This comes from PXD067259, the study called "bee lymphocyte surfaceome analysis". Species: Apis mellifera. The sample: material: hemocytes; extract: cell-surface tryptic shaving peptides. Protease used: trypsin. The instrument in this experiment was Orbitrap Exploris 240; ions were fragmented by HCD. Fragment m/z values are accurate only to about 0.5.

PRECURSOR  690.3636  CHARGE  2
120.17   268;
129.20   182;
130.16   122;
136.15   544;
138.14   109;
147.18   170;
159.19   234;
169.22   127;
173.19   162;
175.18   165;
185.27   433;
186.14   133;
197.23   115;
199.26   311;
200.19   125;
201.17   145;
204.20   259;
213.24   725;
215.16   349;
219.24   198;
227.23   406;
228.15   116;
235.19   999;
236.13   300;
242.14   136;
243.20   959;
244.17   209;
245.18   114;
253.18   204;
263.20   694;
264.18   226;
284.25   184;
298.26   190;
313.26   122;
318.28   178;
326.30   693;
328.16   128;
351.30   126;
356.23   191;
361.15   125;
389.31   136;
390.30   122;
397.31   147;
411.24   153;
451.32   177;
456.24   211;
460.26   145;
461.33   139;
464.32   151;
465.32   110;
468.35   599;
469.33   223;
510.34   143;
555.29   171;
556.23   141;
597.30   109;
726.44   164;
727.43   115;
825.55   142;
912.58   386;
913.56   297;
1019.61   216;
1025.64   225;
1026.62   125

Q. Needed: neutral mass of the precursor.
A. M = (m/z − 1.00728) × 2 = 1378.713 Da.

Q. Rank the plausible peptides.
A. YVVPDDQVLFGK
Confidence: 0.99
Lower-ranked matches: n/a

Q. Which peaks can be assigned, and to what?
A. y1 = 147.18, y2 = 204.20, y3 = 351.30, y4 = 464.32, b2 = 263.20, y1-H2O = 129.20, a2 = 235.19, imm(F) = 120.17

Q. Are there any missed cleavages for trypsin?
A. No missed cleavages.

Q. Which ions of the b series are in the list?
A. b2.

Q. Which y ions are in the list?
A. y1, y2, y3 and y4.